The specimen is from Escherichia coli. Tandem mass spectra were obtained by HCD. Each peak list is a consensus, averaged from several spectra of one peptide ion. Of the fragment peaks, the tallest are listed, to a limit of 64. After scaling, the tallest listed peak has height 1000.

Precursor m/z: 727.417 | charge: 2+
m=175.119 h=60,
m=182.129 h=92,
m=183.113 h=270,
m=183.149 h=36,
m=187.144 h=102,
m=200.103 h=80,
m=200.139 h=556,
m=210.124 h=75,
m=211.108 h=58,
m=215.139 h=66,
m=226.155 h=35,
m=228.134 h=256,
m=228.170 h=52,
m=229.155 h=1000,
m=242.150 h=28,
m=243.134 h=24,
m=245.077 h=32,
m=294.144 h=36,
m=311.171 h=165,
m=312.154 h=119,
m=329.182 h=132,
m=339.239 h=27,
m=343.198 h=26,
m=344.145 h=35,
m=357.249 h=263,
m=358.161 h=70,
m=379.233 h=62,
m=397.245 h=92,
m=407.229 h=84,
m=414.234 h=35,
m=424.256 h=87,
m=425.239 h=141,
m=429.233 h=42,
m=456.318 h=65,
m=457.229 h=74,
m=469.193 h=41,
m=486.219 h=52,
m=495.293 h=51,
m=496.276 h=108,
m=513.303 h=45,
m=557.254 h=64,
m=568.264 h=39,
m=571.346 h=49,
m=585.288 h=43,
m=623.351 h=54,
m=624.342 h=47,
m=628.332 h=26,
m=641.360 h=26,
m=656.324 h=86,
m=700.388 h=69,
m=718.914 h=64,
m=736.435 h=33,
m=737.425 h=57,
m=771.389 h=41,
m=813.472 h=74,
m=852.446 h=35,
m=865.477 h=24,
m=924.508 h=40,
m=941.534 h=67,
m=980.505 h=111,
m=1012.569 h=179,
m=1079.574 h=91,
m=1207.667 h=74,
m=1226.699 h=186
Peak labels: y2 = 229.155, y3 = 357.249, y4 = 456.318, y5 = 571.346, y6 = 700.388, y7 = 813.472, y8 = 941.534, y9 = 1012.569, y11 = 1226.699, b2 = 228.134, b3 = 329.182, b5 = 513.303, b6 = 641.360, y3-H2O = 339.239, y8-NH3 = 924.508, b2-H2O = 210.124, b2-NH3 = 211.108, b3-H2O = 311.171, b3-NH3 = 312.154, b4-H2O = 424.256, b4-NH3 = 425.239, b5-H2O = 495.293, b5-NH3 = 496.276, b6-H2O = 623.351, b7-H2O = 736.435, b7-NH3 = 737.425, b8-H2O = 865.477, b9-H2O = 980.505, b10-H2O = 1079.574, b11-H2O = 1207.667, a2 = 200.139, internal TI-CO = 187.144, internal AQ = 200.103, internal TI = 215.139, internal KP = 226.155, internal VK = 228.170, internal QL = 242.150, internal LE = 243.134, internal ED = 245.077, internal DVK = 343.198, internal EDV = 344.145, internal LED = 358.161, internal TIAQ = 414.234, internal LEDV = 457.229, internal QLED = 486.219
First choice: QVTIAQLEDVKPL
Certainty: high, 99%
Calculated mass: 1452.8188 Da; Cleavages seen: 10 of 12; From protein: High-affinity zinc uptake system protein ZnuA (znuA, P39172); Order not shown by the fragments: Q1-V2, P12-L13